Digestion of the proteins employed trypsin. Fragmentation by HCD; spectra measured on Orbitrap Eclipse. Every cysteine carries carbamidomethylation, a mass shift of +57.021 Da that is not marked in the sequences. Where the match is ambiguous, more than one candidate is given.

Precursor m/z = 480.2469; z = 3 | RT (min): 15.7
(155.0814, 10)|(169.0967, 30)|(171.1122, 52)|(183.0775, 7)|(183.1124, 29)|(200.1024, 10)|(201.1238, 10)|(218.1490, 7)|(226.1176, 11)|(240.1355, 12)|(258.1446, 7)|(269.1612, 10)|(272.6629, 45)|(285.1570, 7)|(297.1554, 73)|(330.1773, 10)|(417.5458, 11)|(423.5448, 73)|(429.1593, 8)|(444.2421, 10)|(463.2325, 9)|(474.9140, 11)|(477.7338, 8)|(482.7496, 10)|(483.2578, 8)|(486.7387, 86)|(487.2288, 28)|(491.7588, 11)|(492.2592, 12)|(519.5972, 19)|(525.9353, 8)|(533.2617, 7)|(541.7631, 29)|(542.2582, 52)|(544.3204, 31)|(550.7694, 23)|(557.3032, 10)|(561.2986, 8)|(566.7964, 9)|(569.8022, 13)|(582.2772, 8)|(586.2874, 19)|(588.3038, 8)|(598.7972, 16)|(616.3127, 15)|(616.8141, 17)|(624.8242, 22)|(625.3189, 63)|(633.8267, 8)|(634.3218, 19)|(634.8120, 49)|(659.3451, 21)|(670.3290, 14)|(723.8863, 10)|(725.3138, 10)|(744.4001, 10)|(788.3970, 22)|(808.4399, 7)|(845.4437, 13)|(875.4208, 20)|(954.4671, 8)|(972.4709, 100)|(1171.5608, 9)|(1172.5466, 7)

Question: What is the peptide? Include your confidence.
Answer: VAPAQPSEDGPSRK, probability 0.99

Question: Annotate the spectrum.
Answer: 155.08 -> int(GP), 169.10 -> int(AP), 171.11 -> b2, 200.10 -> int(AQ), 226.12 -> int(QP), 240.14 -> int(APA), 272.66 -> y5(2+), 297.16 -> int(PAQ), 330.18 -> y6(2+), 423.54 -> y12(3+), 429.16 -> int(PSED), 477.73 -> y9-H2O(2+), 486.74 -> y9(2+), 541.76 -> y10-H2O(2+), 542.26 -> y10-NH3(2+), 544.32 -> y5, 550.77 -> y10(2+), 586.29 -> y11(2+), 634.32 -> b7-NH3, 634.81 -> y12(2+), 659.35 -> y6, 670.33 -> y13(2+), 788.40 -> y7, 875.42 -> y8, 954.47 -> y9-H2O, 972.47 -> y9, 1171.56 -> y11